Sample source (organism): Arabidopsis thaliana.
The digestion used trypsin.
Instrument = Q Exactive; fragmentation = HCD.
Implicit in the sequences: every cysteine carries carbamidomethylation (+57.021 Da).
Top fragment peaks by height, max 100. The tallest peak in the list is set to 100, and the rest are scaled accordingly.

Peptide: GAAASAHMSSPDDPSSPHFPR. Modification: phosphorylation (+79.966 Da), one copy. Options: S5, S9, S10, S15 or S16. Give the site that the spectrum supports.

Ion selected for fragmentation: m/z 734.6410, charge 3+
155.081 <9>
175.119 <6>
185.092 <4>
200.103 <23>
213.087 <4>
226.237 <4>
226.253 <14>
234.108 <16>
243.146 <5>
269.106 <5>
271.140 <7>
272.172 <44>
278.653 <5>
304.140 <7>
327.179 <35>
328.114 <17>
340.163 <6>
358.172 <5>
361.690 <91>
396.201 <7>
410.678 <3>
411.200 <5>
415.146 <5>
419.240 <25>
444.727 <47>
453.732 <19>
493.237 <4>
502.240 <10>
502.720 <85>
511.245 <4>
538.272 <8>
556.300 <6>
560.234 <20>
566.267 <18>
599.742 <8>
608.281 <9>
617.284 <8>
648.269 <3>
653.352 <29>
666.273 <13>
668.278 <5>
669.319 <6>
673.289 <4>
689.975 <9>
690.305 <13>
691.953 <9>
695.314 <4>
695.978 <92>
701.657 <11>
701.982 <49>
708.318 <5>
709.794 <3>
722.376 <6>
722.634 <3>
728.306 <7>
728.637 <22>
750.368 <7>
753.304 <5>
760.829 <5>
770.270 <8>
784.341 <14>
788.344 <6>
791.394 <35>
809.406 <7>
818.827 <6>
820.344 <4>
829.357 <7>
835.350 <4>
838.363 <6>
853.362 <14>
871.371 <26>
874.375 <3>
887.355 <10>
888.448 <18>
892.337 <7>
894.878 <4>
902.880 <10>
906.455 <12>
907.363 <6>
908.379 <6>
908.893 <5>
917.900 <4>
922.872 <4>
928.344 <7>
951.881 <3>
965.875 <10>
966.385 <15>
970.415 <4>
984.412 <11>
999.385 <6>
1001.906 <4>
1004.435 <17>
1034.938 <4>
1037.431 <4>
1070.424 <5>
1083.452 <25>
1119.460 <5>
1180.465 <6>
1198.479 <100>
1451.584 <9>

Modification at S16 explains y6^2+ at 410.678 and y6 at 820.344; modification at S15 does not. Checked against y8^2+ at 502.720, b10 at 871.371 and b13 at 1198.479: S16 fits, no fit for S10. A fit to y8^2+ at 502.720, b10 at 871.371 and b13 at 1198.479 is obtained with S16 and not with S9. Modified at S16: GAAASAHMSSPDDPSS[Phospho]PHFPR.

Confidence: secure
Fragment assignments: [(175.119, "y1"), (272.172, "y2"), (419.240, "y3"), (556.300, "y4"), (278.653, "y4^2+"), (653.352, "y5"), (327.179, "y5^2+"), (820.344, "y6"), (410.678, "y6^2+"), (1004.435, "y8"), (502.720, "y8^2+"), (1119.460, "y9"), (560.234, "y9^2+"), (666.273, "y11^2+"), (709.794, "y12^2+"), (753.304, "y13^2+"), (818.827, "y14^2+"), (887.355, "y15^2+"), (922.872, "y16^2+"), (966.385, "y17^2+"), (1001.906, "y18^2+"), (668.278, "y18^3+"), (1037.431, "y19^2+"), (691.953, "y19^3+"), (200.103, "b3"), (271.140, "b4"), (358.172, "b5"), (566.267, "b7"), (784.341, "b9"), (871.371, "b10"), (1083.452, "b12"), (1198.479, "b13"), (599.742, "b13^2+"), (648.269, "b14^2+"), (892.337, "b18^2+"), (965.875, "b19^2+"), (722.376, "y6-98"), (361.690, "y6-98^2+"), (809.406, "y7-98"), (906.455, "y8-98"), (453.732, "y8-98^2+"), (511.245, "y9-98^2+"), (617.284, "y11-98^2+"), (838.363, "y15-98^2+"), (340.163, "b5-18"), (411.200, "b6-18"), (853.362, "b10-18"), (1180.465, "b13-18"), (1451.584, "b16-98"), (243.146, "a4"), (538.272, "a7"), (701.982, "p-98^3+"), (728.637, "p-18^3+"), (185.092, "internal SP"), (213.087, "internal PD"), (269.106, "internal HM"), (328.114, "internal PDD"), (415.146, "internal SPDD")]